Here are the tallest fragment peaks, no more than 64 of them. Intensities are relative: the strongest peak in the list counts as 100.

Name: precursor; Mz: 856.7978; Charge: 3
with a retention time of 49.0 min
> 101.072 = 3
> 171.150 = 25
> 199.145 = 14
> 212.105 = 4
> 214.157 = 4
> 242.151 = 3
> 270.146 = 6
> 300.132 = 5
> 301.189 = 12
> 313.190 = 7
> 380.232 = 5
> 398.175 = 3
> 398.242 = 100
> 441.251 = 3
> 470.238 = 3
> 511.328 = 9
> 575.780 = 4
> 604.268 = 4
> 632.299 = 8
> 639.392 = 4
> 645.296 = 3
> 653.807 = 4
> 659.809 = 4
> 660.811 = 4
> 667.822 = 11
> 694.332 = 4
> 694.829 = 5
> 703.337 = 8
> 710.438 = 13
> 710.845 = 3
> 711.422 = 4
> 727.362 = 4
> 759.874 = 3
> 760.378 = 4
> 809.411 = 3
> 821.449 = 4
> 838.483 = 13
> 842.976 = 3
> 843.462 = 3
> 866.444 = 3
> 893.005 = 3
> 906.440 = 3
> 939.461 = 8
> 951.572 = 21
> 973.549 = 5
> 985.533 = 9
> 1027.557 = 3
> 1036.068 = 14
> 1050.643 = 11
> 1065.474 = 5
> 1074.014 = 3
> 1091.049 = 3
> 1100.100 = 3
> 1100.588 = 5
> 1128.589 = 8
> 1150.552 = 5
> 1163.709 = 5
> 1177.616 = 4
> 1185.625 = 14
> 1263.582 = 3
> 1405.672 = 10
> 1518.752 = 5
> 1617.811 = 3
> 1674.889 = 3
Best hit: VVNGQTGEVLEDAALVLQAQLPPGK + a sodium ion in place of a proton (+21.982 Da) (site open)
Conf.: 0.90
Runners-up: n/a
Protein match: Uncharacterized protein (C3Y92_01315, A0A4P6HLI5)
Peak identities: 101.07 Q immonium, 171.15 a2, 199.15 b2, 214.16 int LQ-CO, 242.15 int LQ, 300.13 int NGQ, 301.19 y3, 313.19 b3, 380.23 y4-H2O, 398.24 y4, 441.25 int LQAQ, 511.33 y5, 639.39 y6, 710.44 y7, 821.45 y8-NH3, 838.48 y8, 906.44 b9, 951.57 y9, 985.53 y19++, 1027.56 y20-NH3++, 1036.07 y20++, 1050.64 y10, 1100.10 y21++, 1128.59 y22++, 1163.71 y11, 1185.63 y23++, 1263.58 b12, 1405.67 b14, 1518.75 b15, 1617.81 b16

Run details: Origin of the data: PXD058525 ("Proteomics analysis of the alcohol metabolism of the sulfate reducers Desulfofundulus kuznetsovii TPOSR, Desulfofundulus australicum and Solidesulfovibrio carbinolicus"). Conditions of this sample: material: cells; genotype: wild type; treatment: electron donor: methanol; dose: 20 mM; medium: sulfate basal medium with cobalt and vitamin B12; time: mid-exponential phase. Protein digestion was performed with trypsin. The instrument was Orbitrap Exploris 480, and the fragmentation method was HCD.